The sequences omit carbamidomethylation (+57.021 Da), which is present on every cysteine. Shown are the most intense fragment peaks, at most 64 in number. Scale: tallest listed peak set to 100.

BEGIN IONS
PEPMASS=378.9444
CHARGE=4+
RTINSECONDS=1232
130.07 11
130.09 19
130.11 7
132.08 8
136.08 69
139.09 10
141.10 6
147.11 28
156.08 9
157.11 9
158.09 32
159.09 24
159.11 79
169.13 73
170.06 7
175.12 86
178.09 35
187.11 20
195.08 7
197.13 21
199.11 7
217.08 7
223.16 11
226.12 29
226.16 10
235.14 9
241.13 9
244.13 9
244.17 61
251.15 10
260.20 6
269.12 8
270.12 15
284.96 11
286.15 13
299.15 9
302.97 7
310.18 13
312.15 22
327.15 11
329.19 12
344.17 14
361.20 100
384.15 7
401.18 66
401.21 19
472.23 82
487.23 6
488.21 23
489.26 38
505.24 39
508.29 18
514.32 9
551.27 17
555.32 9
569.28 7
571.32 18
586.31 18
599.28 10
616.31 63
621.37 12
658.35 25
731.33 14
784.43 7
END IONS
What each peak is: [(157.11, "y1-H2O"), (158.09, "y1-NH3"), (159.09, "immonium W"), (169.13, "internal PV-CO"), (175.12, "y1"), (197.13, "internal PV"), (226.12, "internal PQ"), (226.16, "internal KP"), (269.12, "b2-NH3"), (286.15, "b2"), (312.15, "internal PVD"), (344.17, "y2-NH3"), (361.20, "y2"), (384.15, "b3-NH3"), (401.18, "b3"), (472.23, "y3-NH3"), (488.21, "b4"), (489.26, "y3"), (569.28, "y4-NH3"), (586.31, "y4"), (599.28, "b5-NH3"), (616.31, "b5")]
Sequences that fit:
* REDSKPVDPQWR (prob. 99%)
Modified residues: none; Monoisotopic mass: 1511.7481 Da; Precursor mass error: +0.3 ppm; Explained intensity: 51%; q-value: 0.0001; Neutral mass: 1511.748 Da

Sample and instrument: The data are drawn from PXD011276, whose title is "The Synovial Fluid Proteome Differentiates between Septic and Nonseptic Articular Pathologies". The sample derives from Equus caballus. Sample conditions: material: synovial fluid; health: healthy; collection: post mortem, abattoir; extract: ProteoMiner low-abundance protein enrichment, on-bead tryptic digest. Proteins were cut into peptides with trypsin. Instrument = Q Exactive.